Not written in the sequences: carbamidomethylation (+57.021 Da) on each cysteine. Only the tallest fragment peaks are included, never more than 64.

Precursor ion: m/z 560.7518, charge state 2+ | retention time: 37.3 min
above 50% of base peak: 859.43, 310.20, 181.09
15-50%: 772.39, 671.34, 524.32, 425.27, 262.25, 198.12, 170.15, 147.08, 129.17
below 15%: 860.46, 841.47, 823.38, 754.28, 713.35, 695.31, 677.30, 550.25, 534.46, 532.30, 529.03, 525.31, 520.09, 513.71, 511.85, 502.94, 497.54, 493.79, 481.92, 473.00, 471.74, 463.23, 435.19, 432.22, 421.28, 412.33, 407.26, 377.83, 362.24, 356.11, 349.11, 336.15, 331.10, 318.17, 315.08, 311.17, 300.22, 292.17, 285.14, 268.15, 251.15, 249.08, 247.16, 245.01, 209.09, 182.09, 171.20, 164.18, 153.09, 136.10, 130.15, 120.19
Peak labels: 310.20 y2; 859.43 y7; 262.25 b2; 425.27 y3; 524.32 y4; 671.34 y5; 772.39 y6; 147.08 y1; 129.17 y1-H2O; 120.19 immonium F; 136.10 immonium Y; 245.01 b2-NH3; 292.17 y2-H2O; 860.46 y7 isotope; 336.15 y5++; 432.22 b4-H2O; 841.47 y7-H2O; 525.31 y4 isotope; 331.10 b3-H2O; 407.26 y3-H2O; 349.11 b3
Peptide call: NM[+15.9949]STFVDYK
P(correct): 99%
Alternative assignments: none
Molecular formula: C49H73N11O17S
Bonds covered: 7 of 8
Neutral mass: 1119.489 Da

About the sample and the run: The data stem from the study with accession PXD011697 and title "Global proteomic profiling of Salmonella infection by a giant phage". Conditions of this sample: organism: Salmonella enterica serovar Typhimurium; material: cells; medium: M9CA medium with glucose. Digested with trypsin. MS instrument: Orbitrap Fusion Lumos. Fragment m/z values are accurate only to about 0.5.